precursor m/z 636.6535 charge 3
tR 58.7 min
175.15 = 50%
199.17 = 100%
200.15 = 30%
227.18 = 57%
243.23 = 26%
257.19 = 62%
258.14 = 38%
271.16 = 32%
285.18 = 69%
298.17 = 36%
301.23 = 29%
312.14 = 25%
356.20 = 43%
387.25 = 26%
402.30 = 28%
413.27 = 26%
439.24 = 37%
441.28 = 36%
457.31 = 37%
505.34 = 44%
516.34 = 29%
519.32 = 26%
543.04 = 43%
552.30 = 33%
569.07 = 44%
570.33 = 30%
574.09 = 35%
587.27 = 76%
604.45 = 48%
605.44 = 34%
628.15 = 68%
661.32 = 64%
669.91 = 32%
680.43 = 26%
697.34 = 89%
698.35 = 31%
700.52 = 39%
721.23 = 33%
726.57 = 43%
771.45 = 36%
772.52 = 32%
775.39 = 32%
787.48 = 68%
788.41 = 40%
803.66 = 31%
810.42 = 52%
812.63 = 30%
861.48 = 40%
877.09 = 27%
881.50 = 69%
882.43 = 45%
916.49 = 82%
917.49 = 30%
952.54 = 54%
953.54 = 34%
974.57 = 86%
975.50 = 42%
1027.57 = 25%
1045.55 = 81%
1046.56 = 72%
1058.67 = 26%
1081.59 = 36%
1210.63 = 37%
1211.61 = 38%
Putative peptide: [Acetyl]-LEATLQEEAAIQQEHR, probability 0.90
Modified residues: acetylation on the N-terminus; Molecular formula: C80H130N24O30; Explained intensity: 38%; From protein: Mitochondrial proton/calcium exchanger protein (LETM1, O95202); Protein positions: 466-481; Taxon: Homo sapiens; Precursor neutral mass: 1906.939 Da; Order not shown by the fragments: none
Peak identities: 175.15 -> y1, 257.19 -> a2, 285.18 -> b2, 312.14 -> y2, 356.20 -> b3, 439.24 -> b4-H2O, 441.28 -> y3, 457.31 -> b4, 552.30 -> b5-H2O or y4-NH3, 570.33 -> b5, 669.91 -> y11++, 680.43 -> b6-H2O or y5-NH3, 697.34 -> y5, 726.57 -> y12++, 810.42 -> y6, 812.63 -> y14++, 877.09 -> y15++, 881.50 -> y7, 882.43 -> y7 13C, 952.54 -> y8, 953.54 -> y8 13C, 1027.57 -> b9, 1081.59 -> y9, 1210.63 -> y10, 1211.61 -> b11

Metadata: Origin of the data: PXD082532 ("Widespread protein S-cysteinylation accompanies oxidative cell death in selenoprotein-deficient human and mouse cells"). Species in the dataset: Homo sapiens and Mus musculus. Recorded for this sample: extract: in-gel tryptic digest. The proteins underwent trypsin digestion. Fragment spectra were generated by HCD and measured on Orbitrap Fusion Lumos. Low-resolution MS/MS; allow 0.5 m/z on fragment masses.